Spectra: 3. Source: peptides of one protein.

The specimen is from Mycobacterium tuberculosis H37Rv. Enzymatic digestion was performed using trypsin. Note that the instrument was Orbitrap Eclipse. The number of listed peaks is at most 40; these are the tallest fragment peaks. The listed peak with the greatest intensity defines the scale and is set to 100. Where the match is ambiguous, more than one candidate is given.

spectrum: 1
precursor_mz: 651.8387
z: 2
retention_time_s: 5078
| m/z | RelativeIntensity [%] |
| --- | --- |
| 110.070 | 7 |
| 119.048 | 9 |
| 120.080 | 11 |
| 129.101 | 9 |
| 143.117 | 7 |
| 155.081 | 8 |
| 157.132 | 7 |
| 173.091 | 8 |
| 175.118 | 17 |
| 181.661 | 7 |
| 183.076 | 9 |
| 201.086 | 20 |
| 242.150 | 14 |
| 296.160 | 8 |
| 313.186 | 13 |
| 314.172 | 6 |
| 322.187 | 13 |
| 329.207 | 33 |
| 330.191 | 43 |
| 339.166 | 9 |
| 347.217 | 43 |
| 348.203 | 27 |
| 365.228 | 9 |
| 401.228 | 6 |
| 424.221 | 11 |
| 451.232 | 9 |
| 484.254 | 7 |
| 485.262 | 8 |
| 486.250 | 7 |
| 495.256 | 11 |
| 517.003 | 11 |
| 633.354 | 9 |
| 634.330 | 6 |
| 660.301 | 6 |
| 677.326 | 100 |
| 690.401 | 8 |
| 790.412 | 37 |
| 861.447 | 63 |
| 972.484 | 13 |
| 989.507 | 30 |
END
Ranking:
#1 EALQALPEEFR [99%]
Fragment annotation: imm(F) 120.080, a2+ 173.091, y1+ 175.118, b2-H2O+ 183.076, b2+ 201.086, internal LQ 242.150, b3-H2O+ 296.160, internal ALQ 313.186, b3+ 314.172, y2+ 322.187, y5++ 339.166, b4-H2O+ 424.221, y3+ 451.232, y8-H2O++ 486.250, y8++ 495.256, y5-NH3+ 660.301, y5+ 677.326, y6+ 790.412, y7+ 861.447, y8-NH3+ 972.484, y8+ 989.507

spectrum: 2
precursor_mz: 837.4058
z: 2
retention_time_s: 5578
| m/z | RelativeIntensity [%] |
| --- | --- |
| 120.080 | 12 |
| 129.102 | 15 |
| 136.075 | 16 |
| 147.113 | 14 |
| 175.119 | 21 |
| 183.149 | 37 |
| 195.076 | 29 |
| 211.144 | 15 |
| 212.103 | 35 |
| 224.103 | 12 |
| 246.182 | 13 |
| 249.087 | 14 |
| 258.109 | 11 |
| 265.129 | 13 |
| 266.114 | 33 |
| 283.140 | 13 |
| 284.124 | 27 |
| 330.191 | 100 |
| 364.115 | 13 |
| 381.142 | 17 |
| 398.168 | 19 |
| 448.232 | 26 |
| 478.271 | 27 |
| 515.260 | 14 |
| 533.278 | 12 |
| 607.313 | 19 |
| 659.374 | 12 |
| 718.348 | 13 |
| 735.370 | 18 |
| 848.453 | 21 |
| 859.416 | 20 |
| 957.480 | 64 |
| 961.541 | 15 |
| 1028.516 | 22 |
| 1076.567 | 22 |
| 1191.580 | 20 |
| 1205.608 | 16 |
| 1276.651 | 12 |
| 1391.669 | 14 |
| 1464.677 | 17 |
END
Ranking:
#1 NPADAEDLLQETMVK [99%]
Fragment annotation: y1-H2O+ 129.102, y1+ 147.113, b2-NH3+ 195.076, b2+ 212.103, y2+ 246.182, internal QE 258.109, b3-H2O+ 265.129, b3-NH3+ 266.114, b3+ 283.140, internal PAD 284.124, b4-NH3+ 381.142, b4+ 398.168, y4+ 478.271, y5+ 607.313, y6-NH3+ 718.348, y6+ 735.370, y7+ 848.453, y8+ 961.541, y9+ 1076.567, y10+ 1205.608, y11+ 1276.651, y12+ 1391.669

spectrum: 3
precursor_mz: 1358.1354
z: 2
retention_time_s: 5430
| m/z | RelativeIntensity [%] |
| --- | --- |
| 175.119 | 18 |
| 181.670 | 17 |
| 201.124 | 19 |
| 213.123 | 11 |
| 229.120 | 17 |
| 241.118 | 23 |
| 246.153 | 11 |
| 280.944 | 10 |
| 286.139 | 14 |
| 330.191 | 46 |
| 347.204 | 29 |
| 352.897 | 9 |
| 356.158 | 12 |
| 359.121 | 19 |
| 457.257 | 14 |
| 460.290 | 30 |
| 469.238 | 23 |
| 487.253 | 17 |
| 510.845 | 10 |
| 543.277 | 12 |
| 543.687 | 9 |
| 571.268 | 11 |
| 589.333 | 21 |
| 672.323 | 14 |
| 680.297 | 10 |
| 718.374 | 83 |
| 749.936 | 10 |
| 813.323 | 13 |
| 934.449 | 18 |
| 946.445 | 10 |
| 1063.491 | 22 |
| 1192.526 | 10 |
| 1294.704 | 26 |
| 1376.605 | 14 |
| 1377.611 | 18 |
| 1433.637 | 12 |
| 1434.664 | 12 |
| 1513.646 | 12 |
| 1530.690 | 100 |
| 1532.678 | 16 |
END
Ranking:
#1 ADIDGVTGSAGLQPGPSEETDEELTAR [99%]
Fragment annotation: y1+ 175.119, internal VT 201.124, internal DI 229.120, y2+ 246.153, internal IDG 286.139, y3+ 347.204, y4+ 460.290, a6+ 543.277, b6+ 571.268, y5+ 589.333, b7+ 672.323, y6+ 718.374, y8+ 934.449, y9+ 1063.491, y10+ 1192.526, y12+ 1376.605, y12+ 13C 1377.611, y13+ 1433.637, y14-NH3+ 1513.646, y14+ 1530.690

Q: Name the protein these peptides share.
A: ECF RNA polymerase sigma factor SigH (sigH, P9WGH9).

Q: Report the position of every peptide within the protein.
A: ADIDGVTGSAGLQPGPSEETDEELTAR (2-28), NPADAEDLLQETMVK (50-64), EALQALPEEFR (143-153).

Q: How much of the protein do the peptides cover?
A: 53 of the 216 residues, or 25%.